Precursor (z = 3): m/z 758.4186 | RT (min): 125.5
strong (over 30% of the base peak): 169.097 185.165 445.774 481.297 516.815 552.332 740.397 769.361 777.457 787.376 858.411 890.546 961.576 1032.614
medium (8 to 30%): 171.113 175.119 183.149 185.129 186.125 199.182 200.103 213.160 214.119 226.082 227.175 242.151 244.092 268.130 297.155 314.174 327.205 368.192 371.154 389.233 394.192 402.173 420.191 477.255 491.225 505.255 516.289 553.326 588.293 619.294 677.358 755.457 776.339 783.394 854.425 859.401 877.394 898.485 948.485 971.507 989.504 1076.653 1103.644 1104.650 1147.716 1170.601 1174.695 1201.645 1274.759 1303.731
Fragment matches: y3 420.191, y4 491.225, y5 619.294, y7 787.376, y7²⁺ 394.192, y8 858.411, y9 971.507, y11 1170.601, b7 777.457, b7²⁺ 389.233, b8 890.546, b8²⁺ 445.774, b9 961.576, b9²⁺ 481.297, b10 1032.614, b10²⁺ 516.815, b11 1103.644, b11²⁺ 552.332, b12 1174.695, y3-H2O 402.173, y7-H2O 769.361, y9-H2O²⁺ 477.255, y15-NH3²⁺ 740.397, b3-H2O²⁺ 175.119, int. AP 169.097, int. LA 185.129, int. AQ 200.103, int. AAA 214.119, int. QL 242.151, int. PAQ 297.155, int. LAAA 327.205, int. APAQ 368.192, int. PAQAH 505.255, b11 M+1 1104.650
Proposed peptides:
* RPLPLAELAAAAQLAPAQAHTY (99%)
Elemental formula: C103H165N29O29
Intensity explained: 69%
Observed mass: 2272.234 Da
Order taken from the database: R1-E7, P16-A17, H20-Y22

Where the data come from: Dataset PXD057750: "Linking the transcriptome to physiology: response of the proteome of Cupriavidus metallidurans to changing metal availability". The sample under study is from Cupriavidus metallidurans CH34. Sample details: medium: Tris-buffered mineral salt medium with sodium gluconate. The digesting enzyme was trypsin. Recorded with HCD fragmentation (instrument: Orbitrap Exploris 480).